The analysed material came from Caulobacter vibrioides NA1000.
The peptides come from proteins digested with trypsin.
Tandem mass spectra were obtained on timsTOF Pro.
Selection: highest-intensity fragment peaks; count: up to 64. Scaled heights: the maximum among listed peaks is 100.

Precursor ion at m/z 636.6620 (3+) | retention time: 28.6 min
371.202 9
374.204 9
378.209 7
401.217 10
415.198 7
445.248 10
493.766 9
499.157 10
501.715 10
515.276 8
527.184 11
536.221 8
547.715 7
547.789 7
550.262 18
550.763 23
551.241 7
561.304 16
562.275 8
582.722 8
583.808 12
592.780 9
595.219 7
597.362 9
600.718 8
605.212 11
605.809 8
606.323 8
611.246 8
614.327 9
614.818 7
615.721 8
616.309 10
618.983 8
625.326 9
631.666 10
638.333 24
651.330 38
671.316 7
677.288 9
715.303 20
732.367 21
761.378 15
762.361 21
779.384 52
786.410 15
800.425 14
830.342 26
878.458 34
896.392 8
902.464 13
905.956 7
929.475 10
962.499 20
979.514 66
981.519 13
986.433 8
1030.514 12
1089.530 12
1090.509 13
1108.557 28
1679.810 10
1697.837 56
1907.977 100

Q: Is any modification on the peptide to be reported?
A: No modification to report.

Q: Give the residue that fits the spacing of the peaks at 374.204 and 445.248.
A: It works out to 71.044, which fits alanine (A) (residue mass 71.037).

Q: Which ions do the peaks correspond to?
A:
374.20	b3
445.25	b4
616.31	b6
638.33	y12-NH3^2
651.33	y6
732.37	y14^2
761.38	y7-H2O
762.36	y7-NH3
779.38	y7
800.43	b8
878.46	y8
905.96	y17^2
929.48	b9
979.51	y9
1030.51	b10
1108.56	y10
1679.81	y16-H2O
1697.84	y16
1907.98	precursor

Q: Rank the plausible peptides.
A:
- PIYAGNALETVQSSDSKK (prob. 99%)

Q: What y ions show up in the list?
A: y6, y7, y8, y9, y10, y14, y16 and y17.

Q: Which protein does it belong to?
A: Electron transfer flavoprotein subunit alpha (CCNA_00763, A0A0H3C7R1), residues 126 to 143.